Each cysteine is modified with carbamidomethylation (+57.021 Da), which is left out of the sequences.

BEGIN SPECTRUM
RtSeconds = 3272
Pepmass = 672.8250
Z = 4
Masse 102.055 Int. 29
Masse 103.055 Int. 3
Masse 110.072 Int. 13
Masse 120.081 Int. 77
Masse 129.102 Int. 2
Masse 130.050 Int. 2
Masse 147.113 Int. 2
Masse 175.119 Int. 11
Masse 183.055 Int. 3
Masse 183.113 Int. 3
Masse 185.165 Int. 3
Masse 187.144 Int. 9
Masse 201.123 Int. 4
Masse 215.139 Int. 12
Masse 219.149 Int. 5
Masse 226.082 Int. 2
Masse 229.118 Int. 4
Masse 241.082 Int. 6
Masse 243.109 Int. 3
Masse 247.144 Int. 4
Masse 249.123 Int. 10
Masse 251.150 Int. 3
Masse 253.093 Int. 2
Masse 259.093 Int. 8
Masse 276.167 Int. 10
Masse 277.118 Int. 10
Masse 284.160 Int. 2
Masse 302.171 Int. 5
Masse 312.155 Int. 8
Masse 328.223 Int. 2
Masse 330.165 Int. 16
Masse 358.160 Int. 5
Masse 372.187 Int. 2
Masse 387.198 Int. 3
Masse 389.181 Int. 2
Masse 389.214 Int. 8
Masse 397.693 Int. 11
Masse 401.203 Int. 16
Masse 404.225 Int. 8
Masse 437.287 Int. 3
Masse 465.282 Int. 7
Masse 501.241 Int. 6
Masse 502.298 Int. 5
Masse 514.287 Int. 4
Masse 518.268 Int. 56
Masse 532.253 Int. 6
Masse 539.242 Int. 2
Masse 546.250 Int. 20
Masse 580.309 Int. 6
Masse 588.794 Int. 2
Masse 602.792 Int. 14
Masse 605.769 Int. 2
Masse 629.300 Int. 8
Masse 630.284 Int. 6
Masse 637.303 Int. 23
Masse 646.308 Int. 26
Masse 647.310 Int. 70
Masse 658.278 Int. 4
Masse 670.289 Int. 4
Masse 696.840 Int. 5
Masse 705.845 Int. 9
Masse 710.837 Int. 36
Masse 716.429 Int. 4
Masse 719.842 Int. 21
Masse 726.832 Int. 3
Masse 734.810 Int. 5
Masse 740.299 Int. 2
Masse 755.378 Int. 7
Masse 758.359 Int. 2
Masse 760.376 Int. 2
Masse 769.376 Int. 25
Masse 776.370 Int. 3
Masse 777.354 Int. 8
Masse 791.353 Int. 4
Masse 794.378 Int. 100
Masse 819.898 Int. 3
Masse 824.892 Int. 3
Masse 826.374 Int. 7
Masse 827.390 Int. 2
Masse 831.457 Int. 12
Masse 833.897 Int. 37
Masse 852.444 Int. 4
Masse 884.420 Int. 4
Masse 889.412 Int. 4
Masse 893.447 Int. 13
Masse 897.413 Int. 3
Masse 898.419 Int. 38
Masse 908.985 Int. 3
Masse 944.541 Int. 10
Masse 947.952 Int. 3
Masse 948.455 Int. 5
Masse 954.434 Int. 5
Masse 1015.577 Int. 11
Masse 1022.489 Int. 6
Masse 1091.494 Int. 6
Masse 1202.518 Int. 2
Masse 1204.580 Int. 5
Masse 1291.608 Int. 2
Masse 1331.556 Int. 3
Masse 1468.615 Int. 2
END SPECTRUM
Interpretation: TLLHDMDAGHLSFVEEVFENQTR - almost certain, 99%
Formula: C117H178N32O39S | Backbone bonds with an ion: 20 of 22 | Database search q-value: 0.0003 | Source protein: Dysferlin (DYSF, O75923) | Position in protein: 937-959
Peak annotations:
* 794.378 = y6
* 120.081 = imm F
* 647.310 = y5
* 518.268 = y4
* 898.419 = b16 2+
* 833.897 = b15 2+
* 710.837 = b13-H2O 2+
* 102.055 = imm E
* 646.308 = b12 2+
* 769.376 = b14 2+
* 637.303 = b12-H2O 2+
* 719.842 = b13 2+
* 546.250 = b10 2+
* 602.792 = b11 2+
* 893.447 = y7
* 110.072 = imm H
* 215.139 = b2
* 175.119 = y1
* 397.693 = y6 2+
* 276.167 = y2
* 277.118 = FE internal
* 249.123 = FE-CO internal
* 187.144 = a2
* 629.300 = y5-H2O
* 259.093 = EE internal
* 404.225 = y3
* 777.354 = y6-NH3
* 826.374 = b7
* 465.282 = b4
* 630.284 = y5-NH3
* 1022.489 = y8
* 1091.494 = b10
* 241.082 = EE-H2O internal
* 580.309 = b5
* 501.241 = y4-NH3
* 219.149 = FV-CO internal
* 954.434 = b9
* 358.160 = VEE internal
* 1204.580 = b11
* 948.455 = b17 2+ M+1
* 201.123 = LS internal
* 229.118 = VE internal
* 247.144 = FV internal
* 889.412 = b16-H2O 2+
* 947.952 = b17 2+
* 243.109 = NQ internal
* 776.370 = y6-H2O
* 437.287 = a4
* 251.150 = LH internal
* 824.892 = b15-H2O 2+
* 897.413 = b8
* 387.198 = y3-NH3
* 183.113 = LS-H2O internal
* 328.223 = b3
* 1291.608 = b12
* 253.093 = HD internal
* 760.376 = b14-H2O 2+
* 389.181 = y6-NH3 2+

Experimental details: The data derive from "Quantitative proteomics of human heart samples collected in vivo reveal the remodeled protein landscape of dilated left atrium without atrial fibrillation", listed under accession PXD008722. In terms of species, the sample is from Homo sapiens. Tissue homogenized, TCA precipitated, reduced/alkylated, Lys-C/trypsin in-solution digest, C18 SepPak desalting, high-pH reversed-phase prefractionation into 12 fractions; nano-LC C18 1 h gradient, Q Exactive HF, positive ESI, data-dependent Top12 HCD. The sample was digested using trypsin. The fragmentation method was HCD.